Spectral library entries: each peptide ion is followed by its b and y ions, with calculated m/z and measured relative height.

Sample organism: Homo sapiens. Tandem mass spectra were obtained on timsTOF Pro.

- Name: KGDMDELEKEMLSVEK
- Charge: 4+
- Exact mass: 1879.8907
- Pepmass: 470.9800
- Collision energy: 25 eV
m/z,Height (%),Ion
1046.482,29.2,b9
963.518,34.2,y8
918.387,38.2,b8
835.423,35.2,y7
789.345,26.1,b7
725.361,33.7,y12^2
706.380,20.1,y6
676.261,50.7,b6
667.847,21.6,y11^2
653.786,29.6,b11^2
588.266,29.2,b10^2
575.340,30.7,y5
547.218,48.8,b5
482.263,68.8,y8^2
462.256,100.0,y4
432.191,28.6,b4
375.224,23.1,y3
//

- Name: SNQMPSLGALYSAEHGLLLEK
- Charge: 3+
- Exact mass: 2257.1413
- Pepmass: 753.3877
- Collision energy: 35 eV
m/z,Height (%),Ion
1259.663,62.3,y11
1096.600,18.5,y10
1009.568,22.6,y9
999.493,15.1,b10
965.011,36.3,y18^2
935.462,15.1,b18^2
899.491,71.2,y17^2
850.965,82.9,y16^2
809.488,42.5,y7
807.448,67.1,y15^2
758.350,45.9,b7
750.906,36.3,y14^2
722.396,56.2,y13^2
686.877,34.3,y12^2
672.429,52.1,y6
645.266,55.5,b6
615.408,31.5,y5
548.803,58.9,y10^2
502.324,45.9,y4
461.181,59.6,b4
330.141,100.0,b3
//

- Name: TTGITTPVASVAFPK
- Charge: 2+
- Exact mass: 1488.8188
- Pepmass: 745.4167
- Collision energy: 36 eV
m/z,Height (%),Ion
1117.625,6.2,y11
1016.578,24.0,y10
915.530,100.0,y9
842.462,46.6,b9
818.477,37.7,y8
771.425,14.4,b8
719.409,84.2,y7
672.356,21.9,b7
648.372,77.4,y6
575.304,39.0,b6
561.340,30.8,y5
474.256,56.2,b5
462.271,52.7,y4
391.234,51.4,y3
373.208,53.4,b4
244.166,62.3,y2
//

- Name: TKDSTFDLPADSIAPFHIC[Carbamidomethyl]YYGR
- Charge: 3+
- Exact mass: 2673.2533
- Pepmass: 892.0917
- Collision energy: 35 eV
m/z,Height (%),Ion
1223.063,51.4,y21^2
1212.562,21.6,y9
1076.526,8.1,b10
940.462,96.4,y16^2
908.436,28.8,b8
883.920,100.0,y15^2
831.382,40.6,y6
742.361,79.3,y12^2
718.298,45.0,y5
696.338,45.0,b13^2
680.325,8.1,b6
642.303,57.7,y10^2
606.785,51.4,y9^2
538.767,63.1,b10^2
533.257,85.6,b5
484.724,64.8,y7^2
432.209,48.7,b4
395.204,22.5,y3
//

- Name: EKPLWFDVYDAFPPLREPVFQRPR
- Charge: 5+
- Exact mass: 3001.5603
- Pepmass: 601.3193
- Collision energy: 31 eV
m/z,Height (%),Ion
1015.525,44.4,b8
916.456,82.0,b7
855.484,75.2,y14^2
746.431,82.9,y12^2
703.400,7.7,y5
697.904,51.3,y11^2
654.361,100.0,b5
556.331,68.4,y4
468.282,61.5,b4
450.264,88.0,y7^2
352.204,73.5,y5^2
//

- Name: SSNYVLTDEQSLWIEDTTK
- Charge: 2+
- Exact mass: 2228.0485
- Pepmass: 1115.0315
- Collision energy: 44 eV
m/z,Height (%),Ion
1464.685,68.9,y12
1349.658,48.9,y11
1092.557,82.2,y9
1009.447,72.2,b9
1005.525,61.1,y8
892.441,50.0,y7
880.405,85.5,b8
765.378,94.4,b7
706.362,57.8,y6
664.330,46.7,b6
593.278,100.0,y5
551.246,67.8,b5
464.235,72.2,y4
452.178,73.3,b4
349.208,85.5,y3
//

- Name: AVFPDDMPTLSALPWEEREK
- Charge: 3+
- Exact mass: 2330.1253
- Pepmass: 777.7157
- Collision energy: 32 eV
m/z,Height (%),Ion
1555.812,10.4,y13
1458.759,26.2,y12
1357.711,8.1,y11
1244.627,10.4,y10
1086.558,25.8,y8
1081.017,15.4,y18^2
1007.483,100.0,y17^2
973.474,45.2,y7
958.957,38.0,y16^2
901.443,34.4,y15^2
876.421,21.3,y6
843.930,40.7,y14^2
778.409,26.7,y13^2
679.359,54.7,y11^2
561.299,18.1,y4
487.241,45.7,y7^2
432.257,22.2,y3
318.181,36.2,b3
//

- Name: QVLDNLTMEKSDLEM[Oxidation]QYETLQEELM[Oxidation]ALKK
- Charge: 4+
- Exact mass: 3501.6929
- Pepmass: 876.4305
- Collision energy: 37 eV
m/z,Height (%),Ion
1319.724,59.2,y11
1230.106,19.4,y20^2
1218.676,34.7,y10
1166.058,100.0,y19^2
1105.592,68.4,y9
977.534,32.6,y8
915.460,95.9,b8
848.491,33.7,y7
808.895,97.9,b14^2
806.419,85.7,y13^2
784.420,44.9,b7
719.448,12.2,y6
553.300,64.3,y9^2
459.329,55.1,y4
456.245,84.7,b4
341.218,77.5,b3
//

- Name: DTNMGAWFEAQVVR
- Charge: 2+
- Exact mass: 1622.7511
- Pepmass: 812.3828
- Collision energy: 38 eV
m/z,Height (%),Ion
1293.641,25.2,y11
1162.600,44.9,y10
1105.579,55.1,y9
1034.542,53.1,y8
848.462,92.5,y7
776.303,53.1,b7
701.394,44.9,y6
590.224,40.8,b6
572.352,100.0,y5
519.187,42.8,b5
501.314,39.5,y4
462.165,32.6,b4
373.256,79.6,y3
331.125,50.3,b3
274.187,57.8,y2
217.082,48.3,b2
//